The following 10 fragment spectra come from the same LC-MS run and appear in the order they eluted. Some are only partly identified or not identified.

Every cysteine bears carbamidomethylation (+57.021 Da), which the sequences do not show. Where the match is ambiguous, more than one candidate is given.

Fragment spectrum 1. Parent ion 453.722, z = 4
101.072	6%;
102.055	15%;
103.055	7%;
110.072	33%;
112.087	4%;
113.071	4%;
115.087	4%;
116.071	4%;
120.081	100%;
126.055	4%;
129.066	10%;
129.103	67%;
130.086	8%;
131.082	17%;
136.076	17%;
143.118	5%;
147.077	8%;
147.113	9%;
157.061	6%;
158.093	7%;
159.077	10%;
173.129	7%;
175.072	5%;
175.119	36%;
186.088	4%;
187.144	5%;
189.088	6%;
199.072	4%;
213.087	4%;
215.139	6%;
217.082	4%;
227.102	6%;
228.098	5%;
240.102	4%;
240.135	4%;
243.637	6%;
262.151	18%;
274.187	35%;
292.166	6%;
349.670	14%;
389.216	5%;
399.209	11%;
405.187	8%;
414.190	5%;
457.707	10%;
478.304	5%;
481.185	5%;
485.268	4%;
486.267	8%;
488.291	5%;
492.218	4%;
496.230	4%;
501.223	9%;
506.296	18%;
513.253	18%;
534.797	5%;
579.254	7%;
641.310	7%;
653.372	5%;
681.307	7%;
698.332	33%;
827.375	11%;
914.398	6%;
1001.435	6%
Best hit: KYTLFSASSEGQNHSR, probability 99%
Formula: C77H118N24O27
Matched intensity: 68%
Measured neutral mass: 1810.859 Da
Marked peaks: imm(Q) 101.07, imm(E) 102.06, imm(H) 110.07, imm(R-NH3) 112.09, imm(F) 120.08, int SA-CO 131.08, imm(Y) 136.08, int SS-CO 147.08, int SS-H2O 157.06, y(1)-NH3+ 158.09, int SA 159.08, int SS 175.07, y(1)+ 175.12, int GQ 186.09, int TL-CO 187.14, int SE-CO 189.09, int SE-H2O 199.07, int TL 215.14, int SE 217.08, y(2)+ 262.15, b(2)+ 292.17, y(6)++ 349.67, y(3)+ 399.21, y(7)-H2O++ 405.19, y(7)++ 414.19, y(8)++ 457.71, a(4)+ 478.30, b(4)-H2O+ 488.29, y(9)-H2O++ 492.22, y(4)-NH3+ 496.23, y(9)++ 501.22, b(4)+ 506.30, y(4)+ 513.25, y(5)+ 641.31, b(5)+ 653.37, y(6)-NH3+ 681.31, y(6)+ 698.33, y(7)+ 827.38, y(9)+ 1001.44

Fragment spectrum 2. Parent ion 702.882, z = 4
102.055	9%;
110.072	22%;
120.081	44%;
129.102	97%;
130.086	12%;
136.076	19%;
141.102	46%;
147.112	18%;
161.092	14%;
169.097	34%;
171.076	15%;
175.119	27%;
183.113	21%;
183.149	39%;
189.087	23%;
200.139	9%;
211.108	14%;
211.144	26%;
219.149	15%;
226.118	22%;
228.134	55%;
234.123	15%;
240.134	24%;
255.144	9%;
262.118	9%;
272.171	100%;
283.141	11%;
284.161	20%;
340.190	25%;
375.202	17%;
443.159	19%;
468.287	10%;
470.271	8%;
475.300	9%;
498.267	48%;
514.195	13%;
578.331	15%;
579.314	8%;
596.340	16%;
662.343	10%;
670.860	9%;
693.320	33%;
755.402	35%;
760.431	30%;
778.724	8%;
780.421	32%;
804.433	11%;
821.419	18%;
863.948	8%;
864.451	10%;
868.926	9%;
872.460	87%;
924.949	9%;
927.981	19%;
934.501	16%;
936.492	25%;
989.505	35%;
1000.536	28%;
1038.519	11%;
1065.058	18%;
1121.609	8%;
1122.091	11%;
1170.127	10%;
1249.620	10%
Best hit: TSIPAPLEKQPNQPLRPADKEPEPR, probability 99%
Formula: C123H202N36O39
Matched intensity: 39%
Measured neutral mass: 2807.499 Da
Marked peaks: imm(E) 102.06, a(2)+ 161.09, b(2)-H2O+ 171.08, y(1)+ 175.12, b(2)+ 189.09, y(2)-NH3+ 255.14, y(2)+ 272.17, b(3)-H2O+ 284.16, y(4)+ 498.27, int PLEKQ 596.34, y(6)+ 755.40, y(20)+++ 780.42, y(15)-NH3++ 863.95, y(15)-NH3++ 13C 864.45, y(15)++ 872.46, y(16)-NH3++ 927.98, y(16)++ 936.49, y(17)++ 1000.54, y(9)+ 1038.52, y(18)++ 1065.06, y(19)++ 1121.61, y(20)++ 1170.13
Probable co-eluting peptide: INFVGGNKLQSTGNKAEDIKGTECVK, charge 4, m/z 702.61; its peaks: y(1)+ 147.11, b(2)+ 228.13, b(3)+ 375.20, y(6)+ 693.32, y(7)+ 821.42, y(8)+ 934.50

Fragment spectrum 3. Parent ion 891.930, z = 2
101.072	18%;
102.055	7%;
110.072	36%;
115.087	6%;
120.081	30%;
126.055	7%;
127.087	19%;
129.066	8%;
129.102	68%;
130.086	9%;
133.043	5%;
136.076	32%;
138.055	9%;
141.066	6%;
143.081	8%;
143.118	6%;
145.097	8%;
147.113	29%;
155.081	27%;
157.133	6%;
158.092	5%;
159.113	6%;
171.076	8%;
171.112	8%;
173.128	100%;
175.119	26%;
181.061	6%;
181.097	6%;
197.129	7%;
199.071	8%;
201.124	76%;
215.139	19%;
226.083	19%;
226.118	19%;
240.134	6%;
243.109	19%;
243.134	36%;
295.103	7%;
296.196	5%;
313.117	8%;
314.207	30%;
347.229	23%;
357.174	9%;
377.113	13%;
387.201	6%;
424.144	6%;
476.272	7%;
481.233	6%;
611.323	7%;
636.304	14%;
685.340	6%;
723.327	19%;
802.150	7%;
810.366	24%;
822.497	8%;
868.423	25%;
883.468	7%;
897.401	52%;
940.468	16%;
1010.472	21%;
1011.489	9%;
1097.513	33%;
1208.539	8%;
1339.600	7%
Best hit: SLLENQSLSSSCESLK selected as M+1, probability 80%
Measured neutral mass: 1781.845 Da (M+1 peak)
Marked peaks: imm(Q) 101.07, imm(E) 102.06, y(1)-H2O+ 129.10, y(1)-NH3+ 130.09, imm(C(cam)) 133.04, y(1)+ 147.11, a(2)+ 173.13, b(2)+ 201.12, int LE-CO 215.14, int NQ 243.11, int LE 243.13, b(3)-H2O+ 296.20, b(3)+ 314.21, y(3)+ 347.23, int LEN 357.17, int SCE 377.11, y(4)+ 476.27, y(5)+ 636.30, b(6)+ 685.34, y(6)+ 723.33, y(7)+ 810.37, y(8)+ 897.40, y(9)+ 1010.47, y(10)+ 1097.51, y(11)-NH3+ 1208.54, y(12)+ 1339.60

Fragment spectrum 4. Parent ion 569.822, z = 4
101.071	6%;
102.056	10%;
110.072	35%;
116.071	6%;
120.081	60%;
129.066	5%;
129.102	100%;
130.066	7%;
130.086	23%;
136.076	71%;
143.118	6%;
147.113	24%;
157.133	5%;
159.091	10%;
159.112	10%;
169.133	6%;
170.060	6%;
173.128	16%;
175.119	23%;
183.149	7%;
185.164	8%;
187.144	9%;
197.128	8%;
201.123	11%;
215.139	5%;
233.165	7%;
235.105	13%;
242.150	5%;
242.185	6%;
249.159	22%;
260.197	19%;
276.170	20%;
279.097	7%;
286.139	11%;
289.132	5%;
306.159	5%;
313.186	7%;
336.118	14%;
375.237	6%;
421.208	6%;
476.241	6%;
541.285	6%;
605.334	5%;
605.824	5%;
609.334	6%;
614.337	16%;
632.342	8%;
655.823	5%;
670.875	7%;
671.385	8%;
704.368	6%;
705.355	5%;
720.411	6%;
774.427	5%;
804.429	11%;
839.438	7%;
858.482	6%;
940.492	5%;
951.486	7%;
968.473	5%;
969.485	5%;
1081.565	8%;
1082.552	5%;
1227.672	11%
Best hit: LYDGLFKVIPLDRDNKELK, probability 90%
Formula: C105H170N26O30
Matched intensity: 52%
Measured neutral mass: 2275.259 Da
Marked peaks: imm(E) 102.06, imm(F) 120.08, y(1)-H2O+ 129.10, y(1)-NH3+ 130.09, imm(Y) 136.08, y(1)+ 147.11, y(2)-H2O+ 242.19, a(2)+ 249.16, y(2)+ 260.20, int DGL 286.14, int YDG 336.12, int FKV 375.24, y(10)-H2O++ 605.33, y(10)-NH3++ 605.82, y(10)++ 614.34, y(11)++ 670.88, y(12)++ 720.41, y(10)+ 1227.67

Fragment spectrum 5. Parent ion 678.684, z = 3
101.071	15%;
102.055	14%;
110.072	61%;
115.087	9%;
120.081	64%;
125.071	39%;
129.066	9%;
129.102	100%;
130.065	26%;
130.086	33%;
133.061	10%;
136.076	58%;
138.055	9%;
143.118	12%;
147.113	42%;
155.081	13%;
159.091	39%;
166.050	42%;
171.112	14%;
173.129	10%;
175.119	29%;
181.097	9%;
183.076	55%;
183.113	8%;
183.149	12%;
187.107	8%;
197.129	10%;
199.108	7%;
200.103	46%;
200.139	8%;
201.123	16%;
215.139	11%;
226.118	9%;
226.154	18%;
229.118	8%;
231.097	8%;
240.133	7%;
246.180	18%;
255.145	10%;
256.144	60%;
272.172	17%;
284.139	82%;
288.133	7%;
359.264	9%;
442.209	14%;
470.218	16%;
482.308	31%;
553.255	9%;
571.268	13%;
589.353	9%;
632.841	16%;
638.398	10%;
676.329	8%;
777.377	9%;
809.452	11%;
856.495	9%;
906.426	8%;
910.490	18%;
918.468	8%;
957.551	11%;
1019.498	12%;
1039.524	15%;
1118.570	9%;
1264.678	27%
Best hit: AQPWWTPKETGYTELVK, probability 99%
Formula: C96H140N22O27
Matched intensity: 41%
Measured neutral mass: 2033.030 Da
Marked peaks: imm(Q) 101.07, imm(E) 102.06, y(1)-H2O+ 129.10, y(1)-NH3+ 130.09, imm(Y) 136.08, y(1)+ 147.11, imm(W) 159.09, b(2)-NH3+ 183.08, b(2)+ 200.10, y(2)+ 246.18, y(3)+ 359.26, int PWW 470.22, int PWWT 571.27, y(5)+ 589.35, y(11)++ 632.84, int PKETGY 676.33, y(8)+ 910.49, y(9)+ 1039.52, y(11)+ 1264.68

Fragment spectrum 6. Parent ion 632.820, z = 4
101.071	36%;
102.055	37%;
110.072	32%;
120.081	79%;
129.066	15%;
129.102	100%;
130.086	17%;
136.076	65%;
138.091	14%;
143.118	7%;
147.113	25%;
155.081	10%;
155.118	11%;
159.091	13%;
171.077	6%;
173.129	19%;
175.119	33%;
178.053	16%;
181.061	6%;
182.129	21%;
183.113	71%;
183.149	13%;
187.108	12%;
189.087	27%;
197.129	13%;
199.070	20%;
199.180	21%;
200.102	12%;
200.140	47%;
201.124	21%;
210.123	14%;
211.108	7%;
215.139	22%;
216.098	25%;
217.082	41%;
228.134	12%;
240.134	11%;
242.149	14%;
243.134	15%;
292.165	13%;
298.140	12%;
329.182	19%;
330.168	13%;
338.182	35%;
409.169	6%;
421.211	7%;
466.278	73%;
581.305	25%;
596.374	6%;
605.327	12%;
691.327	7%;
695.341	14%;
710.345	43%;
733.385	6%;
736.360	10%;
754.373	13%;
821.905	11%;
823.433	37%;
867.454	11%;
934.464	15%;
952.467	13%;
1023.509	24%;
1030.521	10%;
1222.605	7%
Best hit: QVSELSQLYKEAQAELEDYRK selected as M+1, probability 85%
Formula: C110H175N29O39
Matched intensity: 48%
Measured neutral mass: 2527.251 Da (M+1 peak)
Marked peaks: a(1)+ 101.07, imm(E) 102.06, y(1)-H2O+ 129.10, y(1)-NH3+ 130.09, imm(Y) 136.08, y(1)+ 147.11, a(2)+ 200.14, b(2)-H2O+ 210.12, b(2)-NH3+ 211.11, b(2)+ 228.13, b(3)-NH3+ 298.14, int LSQ 329.18, int SEL 330.17, y(3)+ 466.28, y(4)+ 581.31, y(5)+ 710.35, b(7)-H2O+ 754.37, y(13)++ 821.91, y(6)+ 823.43, b(8)-H2O+ 867.45, y(7)-H2O+ 934.46, y(7)+ 952.47, y(8)+ 1023.51, b(9)-H2O+ 1030.52, y(10)+ 1222.61

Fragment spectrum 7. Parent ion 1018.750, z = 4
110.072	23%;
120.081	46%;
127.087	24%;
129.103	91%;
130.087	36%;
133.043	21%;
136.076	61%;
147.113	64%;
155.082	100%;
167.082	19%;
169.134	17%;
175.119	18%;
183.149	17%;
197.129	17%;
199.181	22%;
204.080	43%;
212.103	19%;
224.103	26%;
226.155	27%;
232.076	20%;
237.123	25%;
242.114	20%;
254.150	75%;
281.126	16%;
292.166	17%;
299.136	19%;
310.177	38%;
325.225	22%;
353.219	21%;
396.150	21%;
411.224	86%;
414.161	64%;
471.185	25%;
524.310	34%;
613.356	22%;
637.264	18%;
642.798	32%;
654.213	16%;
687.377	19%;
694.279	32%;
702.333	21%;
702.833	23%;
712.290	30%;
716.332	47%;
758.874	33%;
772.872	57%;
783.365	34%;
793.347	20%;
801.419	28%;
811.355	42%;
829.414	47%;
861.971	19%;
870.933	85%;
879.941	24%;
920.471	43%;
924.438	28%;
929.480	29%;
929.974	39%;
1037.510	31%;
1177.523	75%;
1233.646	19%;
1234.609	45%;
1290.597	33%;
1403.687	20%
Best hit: KYSEPLEEHGNFLITVPGGSDGPSGVLICSENYITYK selected as M+1, probability 90%
Formula: C182H276N44O60S
Matched intensity: 69%
Measured neutral mass: 4070.971 Da (M+1 peak)
Marked peaks: imm(H) 110.07, imm(F) 120.08, int PG-CO 127.09, y(1)-H2O+ 129.10, y(1)-NH3+ 130.09, imm(C(cam)) 133.04, imm(Y) 136.08, y(1)+ 147.11, int PG 155.08, int VP-CO 169.13, int VP 197.13, int PGG 212.10, int GPS-H2O 224.10, int GPS 242.11, int VPG 254.15, b(2)+ 292.17, int PGGS 299.14, y(2)+ 310.18, int EEH 396.15, y(3)+ 411.22, int PGGSD 414.16, int PGGSDG 471.19, y(4)+ 524.31, b(11)++ 642.80, y(5)+ 687.38, b(12)++ 716.33, b(13)++ 772.87, y(6)+ 801.42, b(14)++ 829.41, b(15)-H2O++ 870.93, b(15)++ 879.94, b(16)-H2O++ 920.47, b(16)++ 929.48, b(16)++ 13C 929.97, y(9)+ 1177.52, y(10)+ 1290.60, y(11)+ 1403.69

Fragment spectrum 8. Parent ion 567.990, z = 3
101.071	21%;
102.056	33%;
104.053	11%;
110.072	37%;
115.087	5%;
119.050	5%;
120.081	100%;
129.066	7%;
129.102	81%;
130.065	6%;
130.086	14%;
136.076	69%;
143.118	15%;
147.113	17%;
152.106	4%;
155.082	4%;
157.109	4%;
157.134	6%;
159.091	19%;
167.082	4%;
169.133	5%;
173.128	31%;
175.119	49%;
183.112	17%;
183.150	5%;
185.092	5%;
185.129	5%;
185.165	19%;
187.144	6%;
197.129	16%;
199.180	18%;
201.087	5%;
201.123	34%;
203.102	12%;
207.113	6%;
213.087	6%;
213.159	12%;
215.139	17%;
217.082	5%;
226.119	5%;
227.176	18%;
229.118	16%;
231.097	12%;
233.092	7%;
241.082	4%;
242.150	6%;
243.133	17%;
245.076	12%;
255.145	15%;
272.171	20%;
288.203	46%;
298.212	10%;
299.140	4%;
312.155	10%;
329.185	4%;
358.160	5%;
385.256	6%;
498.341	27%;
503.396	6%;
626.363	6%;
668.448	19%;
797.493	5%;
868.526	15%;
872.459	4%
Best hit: EVYSILQAEGILLPR selected as M+1, probability 85%
Formula: C78H129N19O23
Matched intensity: 32%
Measured neutral mass: 1700.948 Da (M+1 peak)
Marked peaks: imm(Q) 101.07, a(1)+ 102.06, imm(Y) 136.08, y(1)-H2O+ 157.11, y(1)+ 175.12, a(2)+ 201.12, b(2)+ 229.12, y(2)-NH3+ 255.15, y(2)+ 272.17, y(3)+ 385.26, y(4)+ 498.34, y(6)+ 668.45, y(7)+ 797.49, y(8)+ 868.53

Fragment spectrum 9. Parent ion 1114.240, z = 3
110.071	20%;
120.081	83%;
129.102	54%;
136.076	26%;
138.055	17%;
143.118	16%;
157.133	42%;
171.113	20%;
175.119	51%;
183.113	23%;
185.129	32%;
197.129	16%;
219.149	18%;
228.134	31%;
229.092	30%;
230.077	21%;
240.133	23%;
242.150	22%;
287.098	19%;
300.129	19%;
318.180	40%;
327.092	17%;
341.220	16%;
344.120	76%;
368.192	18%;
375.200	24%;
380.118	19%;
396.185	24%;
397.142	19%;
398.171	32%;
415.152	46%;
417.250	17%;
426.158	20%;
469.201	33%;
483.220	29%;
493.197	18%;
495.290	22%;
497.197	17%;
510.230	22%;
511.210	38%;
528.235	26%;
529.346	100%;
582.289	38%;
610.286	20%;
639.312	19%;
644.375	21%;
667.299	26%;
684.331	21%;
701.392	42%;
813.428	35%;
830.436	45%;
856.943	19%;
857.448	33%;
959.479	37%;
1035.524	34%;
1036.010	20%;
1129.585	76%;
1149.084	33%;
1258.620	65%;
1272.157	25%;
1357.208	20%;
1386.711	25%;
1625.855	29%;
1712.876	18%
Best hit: LAGGNDVGIFVAGVLEDSPAAKEGLEEGDQILR selected as M+1, probability 90%
Formula: C145H235N39O51
Matched intensity: 72%
Measured neutral mass: 3339.698 Da (M+1 peak)
Marked peaks: imm(F) 120.08, int GI-CO 143.12, a(2)+ 157.13, int GI 171.11, y(1)+ 175.12, b(2)+ 185.13, int VAG 228.13, int GGN 229.09, int ND 230.08, int PAA 240.13, b(3)+ 242.15, int GND 287.10, int AGGN 300.13, int GIF 318.18, int AGVL 341.22, int GGND 344.12, int FVAG 375.20, b(5)-NH3+ 396.19, int VGIF 417.25, b(6)-H2O+ 510.23, b(6)-NH3+ 511.21, b(6)+ 528.24, y(4)+ 529.35, b(7)-NH3+ 610.29, y(5)+ 644.38, b(8)-NH3+ 667.30, b(8)+ 684.33, y(6)+ 701.39, y(15)++ 813.43, y(7)+ 830.44, y(16)++ 856.94, y(16)++ 13C 857.45, y(8)+ 959.48, y(19)++ 1035.52, y(10)+ 1129.59, y(22)++ 1149.08, y(11)+ 1258.62, y(24)++ 1272.16, y(26)++ 1357.21, y(12)+ 1386.71, y(15)+ 1625.86, y(16)+ 1712.88

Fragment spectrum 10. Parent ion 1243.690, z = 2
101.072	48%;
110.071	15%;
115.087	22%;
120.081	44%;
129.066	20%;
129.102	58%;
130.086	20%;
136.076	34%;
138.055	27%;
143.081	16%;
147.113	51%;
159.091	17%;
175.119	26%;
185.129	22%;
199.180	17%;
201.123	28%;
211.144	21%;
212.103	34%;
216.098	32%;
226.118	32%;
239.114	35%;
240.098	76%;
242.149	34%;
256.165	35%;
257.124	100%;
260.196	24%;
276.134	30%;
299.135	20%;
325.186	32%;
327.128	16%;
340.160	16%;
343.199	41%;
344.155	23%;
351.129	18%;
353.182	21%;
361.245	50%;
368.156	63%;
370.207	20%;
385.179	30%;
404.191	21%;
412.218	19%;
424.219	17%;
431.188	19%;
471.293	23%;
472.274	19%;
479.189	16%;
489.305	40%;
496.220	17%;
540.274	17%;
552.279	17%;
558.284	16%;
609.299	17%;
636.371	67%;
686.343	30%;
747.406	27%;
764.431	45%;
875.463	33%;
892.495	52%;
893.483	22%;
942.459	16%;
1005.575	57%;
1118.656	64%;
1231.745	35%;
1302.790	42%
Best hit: AALSSQQQQQLALLLQQFQTLK selected as M+1, probability 75%; or AALSSQQQQQ(+0.98)LALLLQQFQTLK, probability 10%
Measured neutral mass: 2485.365 Da (M+1 peak)
Marked peaks (best match): imm(Q) 101.07, a(2)+ 115.09, imm(F) 120.08, y(1)-H2O+ 129.10, y(1)-NH3+ 130.09, b(2)+ 143.08, y(1)+ 147.11, int AL 185.13, int LS 201.12, int SQ 216.10, int QL 242.15, b(3)+ 256.17, int QQ 257.12, y(2)+ 260.20, int QF 276.13, b(4)-H2O+ 325.19, b(4)+ 343.20, int SQQ 344.16, y(3)+ 361.25, int QQL 370.21, int QQF 404.19, b(5)-H2O+ 412.22, int SSQQ 431.19, y(4)-H2O+ 471.29, y(4)-NH3+ 472.27, y(4)+ 489.31, b(6)-H2O+ 540.27, b(6)+ 558.28, y(5)+ 636.37, b(7)+ 686.34, y(6)-NH3+ 747.41, y(6)+ 764.43, y(7)-NH3+ 875.46, y(7)+ 892.50, b(9)+ 942.46, y(8)+ 1005.58, y(9)+ 1118.66, y(10)+ 1231.75, y(11)+ 1302.79

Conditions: In terms of species, the sample is from Homo sapiens. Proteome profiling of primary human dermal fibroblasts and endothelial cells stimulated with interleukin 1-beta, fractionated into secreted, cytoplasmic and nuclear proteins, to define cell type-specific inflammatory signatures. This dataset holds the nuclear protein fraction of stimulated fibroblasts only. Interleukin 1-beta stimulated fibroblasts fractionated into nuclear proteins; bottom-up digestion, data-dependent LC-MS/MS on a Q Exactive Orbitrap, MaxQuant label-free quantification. Sample details: material: fibroblast cells; treatment: interleukin 1-beta; extract: nuclear protein fraction; method: data-dependent LC-MS/MS, Q Exactive, label-free. enzyme=trypsin. Fragmentation was done with HCD.